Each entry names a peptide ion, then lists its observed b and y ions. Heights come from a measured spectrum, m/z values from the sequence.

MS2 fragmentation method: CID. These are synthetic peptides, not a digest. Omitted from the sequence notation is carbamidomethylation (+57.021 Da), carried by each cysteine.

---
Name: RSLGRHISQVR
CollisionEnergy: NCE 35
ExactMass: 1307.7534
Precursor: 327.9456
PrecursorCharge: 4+
mz: [137.597, 175.119, 179.116, 190.787, 236.474, 244.140, 245.143, 247.145, 274.168, 274.187, 285.677, 299.179, 301.685, 303.179, 318.186, 345.865, 354.207, 355.881, 357.224, 378.888, 402.246, 410.749, 414.246, 454.265, 476.775, 489.278, 518.294, 533.317, 567.828, 570.347, 576.833, 602.362, 707.406]
intensity: [1, 10, 1, 1, 15, 4, 4, 1, 31, 31, 6, 1, 14, 100, 5, 32, 91, 3, 5, 4, 56, 30, 5, 10, 7, 22, 5, 1, 1, 5, 2, 2, 1]
ion: ["y2(2+)", "y1", "b3(2+)", "b5(3+)", "b6(3+)", "b2", "y4(2+)", "y6(3+)", "b7(3+)", "y2", "b5(2+)", "y7(3+)", "y5(2+)", "b8(3+)", "y8(3+)", "b9(3+)", "b6(2+)", "y9(3+)", "b3", "b10(3+)", "y3", "b7(2+)", "b4", "b8(2+)", "y8(2+)", "y4", "b9(2+)", "y9(2+)", "b10(2+)", "b5", "y10(2+)", "y5", "b6"]

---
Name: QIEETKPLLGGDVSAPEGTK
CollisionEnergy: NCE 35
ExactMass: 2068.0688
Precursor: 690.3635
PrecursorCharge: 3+
mz: [242.150, 248.160, 266.142, 305.182, 345.177, 365.193, 371.193, 394.711, 434.225, 452.225, 470.261, 480.735, 500.235, 509.246, 531.277, 555.314, 565.788, 601.283, 602.314, 622.330, 641.338, 670.856, 689.346, 729.378, 734.904, 785.428, 788.415, 818.433, 826.430, 903.442, 911.465, 939.515, 960.463, 971.012, 1017.485, 1052.599, 1109.620, 1130.569, 1166.642, 1243.653, 1281.668, 1340.706, 1380.737]
intensity: [4, 1, 1, 15, 1, 1, 2, 6, 3, 17, 2, 3, 5, 15, 100, 4, 11, 6, 51, 2, 13, 13, 3, 3, 15, 36, 31, 1, 2, 12, 3, 3, 14, 2, 41, 3, 1, 6, 1, 1, 1, 2, 1]
ion: ["b2", "y2", "y5(2+)", "y3", "y7(2+)", "b6(2+)", "b3", "y8(2+)", "y4", "y9(2+)", "b8(2+)", "y10(2+)", "b4", "y11(2+)", "y5", "b10(2+)", "y12(2+)", "b5", "y6", "y13(2+)", "b12(2+)", "y14(2+)", "y7", "b6", "y15(2+)", "y16(2+)", "y8", "b16(2+)", "b7", "y9", "b18(2+)", "b8", "y10", "y19(2+)", "y11", "b9", "b10", "y12", "b11", "y13", "b12", "y14", "b13"]

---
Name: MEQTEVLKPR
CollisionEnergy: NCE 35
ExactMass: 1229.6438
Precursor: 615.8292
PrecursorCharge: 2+
mz: [175.119, 261.090, 272.172, 371.235, 389.149, 400.267, 421.758, 480.247, 485.788, 490.197, 513.351, 528.773, 550.309, 612.419, 619.239, 718.308, 741.462, 831.392, 842.509, 959.487, 970.568, 1056.539, 1099.611]
intensity: [3, 21, 78, 4, 22, 89, 4, 1, 71, 10, 89, 11, 32, 11, 3, 33, 64, 30, 100, 6, 49, 2, 8]
ion: ["y1", "b2", "y2", "y6(2+)", "b3", "y3", "y7(2+)", "b8(2+)", "y8(2+)", "b4", "y4", "b9(2+)", "y9(2+)", "y5", "b5", "b6", "y6", "b7", "y7", "b8", "y8", "b9", "y9"]

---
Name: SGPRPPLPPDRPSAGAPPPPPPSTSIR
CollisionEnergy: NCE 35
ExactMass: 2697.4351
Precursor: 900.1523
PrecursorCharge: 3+
mz: [282.161, 288.203, 353.206, 375.235, 379.214, 398.215, 401.732, 427.740, 450.259, 476.267, 476.283, 495.267, 507.772, 524.793, 563.315, 573.319, 585.823, 592.320, 634.349, 637.349, 660.367, 677.865, 705.404, 713.383, 716.383, 741.894, 757.420, 777.413, 802.457, 825.939, 842.960, 854.473, 874.466, 949.000, 951.526, 971.518, 997.526, 1014.537, 1020.045, 1048.579, 1068.571, 1102.595, 1112.087, 1145.631, 1151.121, 1162.611, 1170.638, 1206.127, 1216.668, 1262.669, 1267.691, 1273.690, 1277.698, 1344.727, 1425.760, 1431.759, 1482.781, 1528.812, 1553.818, 1684.913, 1747.924]
intensity: [1, 1, 1, 1, 3, 11, 1, 4, 1, 11, 11, 1, 1, 6, 2, 10, 9, 1, 1, 1, 5, 5, 17, 2, 3, 6, 8, 40, 3, 8, 100, 11, 7, 3, 11, 6, 25, 43, 1, 11, 2, 5, 5, 27, 62, 1, 5, 7, 2, 11, 1, 2, 1, 2, 1, 1, 4, 6, 1, 1, 1]
ion: ["y5(2+)", "y2", "b7(2+)", "y3", "y7(2+)", "b4", "b8(2+)", "y8(2+)", "b9(2+)", "y9(2+)", "y4", "b5", "b10(2+)", "y10(2+)", "y5", "y11(2+)", "b11(2+)", "b6", "b12(2+)", "y13(2+)", "y6", "b13(2+)", "b7", "b14(2+)", "y15(2+)", "b15(2+)", "y7", "b16(2+)", "b8", "b17(2+)", "y17(2+)", "y8", "b18(2+)", "y19(2+)", "y9", "b20(2+)", "y20(2+)", "b10", "b21(2+)", "y10", "b22(2+)", "y22(2+)", "b23(2+)", "y11", "y23(2+)", "b24(2+)", "b11", "b25(2+)", "y12", "b26(2+)", "b12", "y13", "y25(2+)", "y14", "b14", "y15", "b15", "y16", "b16", "y17", "b18"]

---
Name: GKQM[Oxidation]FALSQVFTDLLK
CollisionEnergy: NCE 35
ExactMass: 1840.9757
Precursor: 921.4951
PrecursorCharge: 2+
mz: [260.197, 314.182, 373.281, 440.223, 461.218, 482.279, 488.308, 504.253, 582.337, 589.356, 608.286, 617.856, 679.323, 691.390, 735.358, 736.424, 791.900, 792.407, 828.937, 835.492, 848.442, 879.439, 892.984, 963.551, 1007.498, 1050.583, 1106.566, 1163.667, 1234.704, 1253.635, 1354.682, 1381.773, 1469.709, 1528.808, 1582.793, 1656.867, 1695.877]
intensity: [1, 4, 10, 1, 4, 1, 8, 1, 1, 20, 13, 1, 16, 2, 6, 48, 5, 42, 21, 29, 7, 16, 7, 21, 10, 100, 23, 63, 51, 12, 6, 33, 17, 17, 9, 3, 8]
ion: ["y2", "b3", "y3", "b8(2+)", "b4", "y8(2+)", "y4", "b9(2+)", "y10(2+)", "y5", "b5", "y11(2+)", "b6", "y12(2+)", "b13(2+)", "y6", "b14(2+)", "b7", "y14(2+)", "y7", "b15(2+)", "b8", "y15(2+)", "y8", "b9", "y9", "b10", "y10", "y11", "b11", "b12", "y12", "b13", "y13", "b14", "y14", "b15"]

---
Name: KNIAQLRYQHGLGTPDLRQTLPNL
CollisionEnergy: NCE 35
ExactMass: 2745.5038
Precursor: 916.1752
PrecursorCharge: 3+
mz: [278.166, 343.198, 356.229, 421.248, 427.266, 456.282, 477.790, 535.304, 555.325, 557.329, 558.320, 583.830, 626.849, 634.354, 655.360, 662.865, 668.409, 685.388, 711.902, 719.407, 740.413, 747.917, 790.936, 816.447, 824.510, 839.463, 841.489, 880.476, 896.976, 953.518, 954.573, 962.008, 987.573, 1031.569, 1040.058, 1069.600, 1095.598, 1096.600, 1115.632, 1146.122, 1160.630, 1166.653, 1196.148, 1202.664, 1252.690, 1252.691, 1267.700, 1309.712, 1309.712, 1324.722, 1422.796, 1437.806, 1479.818, 1494.828, 1580.866, 1631.886, 1759.945, 1792.945]
intensity: [1, 13, 1, 1, 1, 1, 1, 1, 1, 1, 1, 1, 10, 1, 7, 1, 2, 1, 23, 1, 8, 1, 31, 4, 6, 2, 7, 3, 35, 2, 31, 2, 2, 5, 5, 1, 3, 5, 7, 4, 5, 31, 13, 100, 13, 13, 4, 14, 14, 13, 1, 3, 1, 4, 1, 1, 1, 2]
ion: ["b5(2+)", "y3", "b3", "y7(2+)", "b4", "y4", "y8(2+)", "y9(2+)", "b5", "y5", "b9(2+)", "y10(2+)", "b10(2+)", "y11(2+)", "b11(2+)", "y12(2+)", "b6", "y6", "b12(2+)", "y13(2+)", "b13(2+)", "y14(2+)", "b14(2+)", "y15(2+)", "b7", "b15(2+)", "y7", "y16(2+)", "b16(2+)", "b17(2+)", "y8", "y17(2+)", "b8", "b18(2+)", "y18(2+)", "y9", "b19(2+)", "y19(2+)", "b9", "b20(2+)", "y20(2+)", "y10", "y21(2+)", "b21(2+)", "y22(2+)", "b10", "y11", "y23(2+)", "b11", "y12", "b12", "y13", "b13", "y14", "b14", "y15", "y16", "b16"]

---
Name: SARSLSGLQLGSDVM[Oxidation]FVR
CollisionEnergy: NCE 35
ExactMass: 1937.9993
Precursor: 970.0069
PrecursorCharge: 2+
mz: [274.187, 315.178, 402.210, 421.256, 507.291, 515.294, 568.291, 579.317, 584.295, 602.326, 659.347, 667.360, 669.348, 686.365, 712.864, 759.883, 769.406, 772.431, 782.387, 812.922, 833.417, 869.419, 890.972, 900.490, 926.440, 926.491, 1013.574, 1039.524, 1070.595, 1157.627, 1167.583, 1272.654, 1280.667, 1337.688, 1371.723, 1424.720, 1518.758, 1537.804, 1624.836, 1665.827, 1764.895]
intensity: [1, 3, 1, 4, 1, 4, 3, 1, 2, 4, 4, 36, 8, 1, 2, 6, 2, 6, 4, 4, 1, 4, 5, 6, 15, 15, 7, 4, 2, 4, 6, 100, 4, 5, 8, 5, 3, 2, 1, 2, 6]
ion: ["y2", "b3", "b4", "y3", "b10(2+)", "b5", "y4", "b12(2+)", "y10(2+)", "b6", "b7", "y5", "y12(2+)", "b14(2+)", "y13(2+)", "b15(2+)", "y14(2+)", "b8", "y6", "y15(2+)", "b16(2+)", "y7", "y16(2+)", "b9", "y8", "y17(2+)", "b10", "y9", "b11", "b12", "y10", "b13", "y11", "y12", "b14", "y13", "b15", "y14", "y15", "b16", "b17"]

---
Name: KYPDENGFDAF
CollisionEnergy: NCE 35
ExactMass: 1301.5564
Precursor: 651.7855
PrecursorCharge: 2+
mz: [237.123, 292.166, 317.148, 352.150, 374.169, 389.218, 476.214, 499.219, 504.245, 533.727, 556.240, 569.246, 633.288, 670.283, 747.331, 799.326, 804.352, 914.353, 951.421, 1011.405, 1066.448, 1137.485, 1174.469]
intensity: [10, 17, 1, 5, 1, 2, 2, 2, 8, 13, 5, 100, 23, 5, 7, 3, 4, 2, 22, 36, 26, 50, 1]
ion: ["y2", "b2", "b5(2+)", "y3", "b6(2+)", "b3", "b8(2+)", "y4", "b4", "b9(2+)", "y5", "b10(2+)", "b5", "y6", "b6", "y7", "b7", "y8", "b8", "y9", "b9", "b10", "y10"]